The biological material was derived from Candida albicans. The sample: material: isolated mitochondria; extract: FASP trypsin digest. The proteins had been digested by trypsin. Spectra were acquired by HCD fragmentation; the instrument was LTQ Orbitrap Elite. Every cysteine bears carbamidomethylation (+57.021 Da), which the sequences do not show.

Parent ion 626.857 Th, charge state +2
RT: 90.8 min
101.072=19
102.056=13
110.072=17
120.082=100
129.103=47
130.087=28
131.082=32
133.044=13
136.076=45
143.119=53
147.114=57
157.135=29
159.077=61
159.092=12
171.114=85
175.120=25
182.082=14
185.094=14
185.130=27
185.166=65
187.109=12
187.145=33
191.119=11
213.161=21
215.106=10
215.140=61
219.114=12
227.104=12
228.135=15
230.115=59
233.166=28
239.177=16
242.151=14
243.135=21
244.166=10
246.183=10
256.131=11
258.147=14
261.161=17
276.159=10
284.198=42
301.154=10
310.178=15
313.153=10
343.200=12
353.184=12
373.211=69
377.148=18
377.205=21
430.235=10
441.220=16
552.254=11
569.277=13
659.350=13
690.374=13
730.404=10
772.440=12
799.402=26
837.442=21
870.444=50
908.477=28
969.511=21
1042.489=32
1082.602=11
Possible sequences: {"VALVSTIQMYK": "99%"}
Calculated monoisotopic mass: 1251.6897 Da
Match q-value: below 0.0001
Protein: Ion-transporting P-type ATPase (SPF1, Q59Q34)
Residues: 991-1001
Protein's organism: Candida albicans
Residues whose order the peaks leave open: V1-A2, S5-I7
Matched peaks: {"101.072": "immonium Q", "129.103": "y1-H2O", "130.087": "y1-NH3", "136.076": "immonium Y", "143.119": "a2", "147.114": "y1", "171.114": "b2", "284.198": "b3", "310.178": "y2", "343.200": "int(TIQ)", "430.235": "int(STIQ)", "441.220": "y3", "552.254": "y4-NH3", "569.277": "y4", "870.444": "y7", "969.511": "y8", "1082.602": "y9"}